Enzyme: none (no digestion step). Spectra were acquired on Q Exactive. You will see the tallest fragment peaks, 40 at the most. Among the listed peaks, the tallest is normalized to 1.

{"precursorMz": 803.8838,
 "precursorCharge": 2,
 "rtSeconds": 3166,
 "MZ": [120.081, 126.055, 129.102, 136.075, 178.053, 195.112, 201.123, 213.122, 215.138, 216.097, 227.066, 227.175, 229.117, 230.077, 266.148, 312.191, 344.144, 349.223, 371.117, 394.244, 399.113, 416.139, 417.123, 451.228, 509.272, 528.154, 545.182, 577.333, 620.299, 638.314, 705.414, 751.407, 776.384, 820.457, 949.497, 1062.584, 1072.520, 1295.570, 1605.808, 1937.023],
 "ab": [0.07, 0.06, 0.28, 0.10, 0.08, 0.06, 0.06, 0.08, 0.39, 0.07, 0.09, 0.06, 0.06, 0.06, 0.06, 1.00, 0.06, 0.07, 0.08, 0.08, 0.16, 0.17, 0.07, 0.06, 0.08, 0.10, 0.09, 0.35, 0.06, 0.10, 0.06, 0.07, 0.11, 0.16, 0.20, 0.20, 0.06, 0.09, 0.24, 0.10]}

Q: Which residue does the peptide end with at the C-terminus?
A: V, that is, valine.

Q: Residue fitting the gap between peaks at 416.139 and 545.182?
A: Gap of 129.043 observed, consistent with residue mass 129.043 for glutamate (E).

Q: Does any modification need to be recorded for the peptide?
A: Yes (acetylation on the N-terminus).

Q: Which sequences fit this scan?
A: (ac)-SDNGELEDKPPAPPV
Match confidence: 99%

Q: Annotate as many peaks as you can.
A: 195.11 (internal PP), 215.14 (y(2)), 227.07 (b(2)-H2O), 230.08 (internal DN), 266.15 (internal PPA), 312.19 (y(3)), 394.24 (internal KPPA), 399.11 (b(4)-NH3), 416.14 (b(4)), 528.15 (b(5)-NH3), 545.18 (b(5)), 577.33 (y(6)), 820.46 (y(8)), 949.50 (y(9)), 1062.58 (y(10)), 1295.57 (b(12))

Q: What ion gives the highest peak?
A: For m/z 312.191, the assignment is y(3): the last 3 residues (PPV), charge 1+.

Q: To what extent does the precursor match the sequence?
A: Referenced to the computed m/z of 803.8834, the error is +0.5 ppm.

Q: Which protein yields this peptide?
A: Serine/threonine-protein kinase PAK 2 (Pak2, Q8CIN4), residues 2 to 16.